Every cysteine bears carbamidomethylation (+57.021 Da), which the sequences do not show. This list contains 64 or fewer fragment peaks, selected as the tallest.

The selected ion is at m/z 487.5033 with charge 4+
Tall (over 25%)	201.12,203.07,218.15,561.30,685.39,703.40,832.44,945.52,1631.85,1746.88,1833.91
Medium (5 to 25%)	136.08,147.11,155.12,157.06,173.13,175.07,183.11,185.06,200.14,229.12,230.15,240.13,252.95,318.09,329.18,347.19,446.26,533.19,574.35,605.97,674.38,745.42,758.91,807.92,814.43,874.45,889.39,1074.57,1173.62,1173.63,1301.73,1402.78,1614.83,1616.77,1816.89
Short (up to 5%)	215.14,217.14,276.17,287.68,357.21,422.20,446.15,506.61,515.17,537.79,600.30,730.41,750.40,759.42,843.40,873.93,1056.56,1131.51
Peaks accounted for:
147.11,y1
173.13,a2
175.07,internal SD-CO
183.11,b2-H2O
185.06,internal SD-H2O
200.14,y2-H2O
201.12,b2
203.07,internal SD
218.15,y2
229.12,internal VE
230.15,internal TK
287.68,y5++
318.09,internal SDD
329.18,y3-H2O
347.19,y3
357.21,internal KVE
446.15,internal DDNT
446.26,y4
537.79,y9++
574.35,y5
685.39,y6-H2O
703.40,y6
750.40,y13-NH3++
758.91,y13++
807.92,y14-NH3++
814.43,y7-H2O
832.44,y7
873.93,y15++
945.52,y8
1056.56,y9-H2O
1074.57,y9
1173.63,y10
1301.73,y11
1402.78,y12
1614.83,y14-NH3
1631.85,y14
1746.88,y15
1816.89,y16-NH3
1833.91,y16
Proposed peptides:
* LSDDNTKVELEEKVEAK - 99%
Calculated mass: 1945.9844 Da; Protein: ADF-H domain-containing protein (NEMVEDRAFT_v1g236760, A7RYS8); Residues: 40-56; Species: Nematostella vectensis; Stretches of unproven order: none

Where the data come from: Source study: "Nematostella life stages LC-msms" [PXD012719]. Species sampled: Nematostella vectensis. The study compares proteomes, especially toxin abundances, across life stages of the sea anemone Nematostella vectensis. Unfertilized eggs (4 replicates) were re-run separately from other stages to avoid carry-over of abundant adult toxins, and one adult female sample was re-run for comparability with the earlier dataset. The enzyme used for digestion was trypsin. These spectra were measured on Q Exactive. Multiply charged fragments may be listed at their singly charged m/z, since the data were charge-deconvoluted.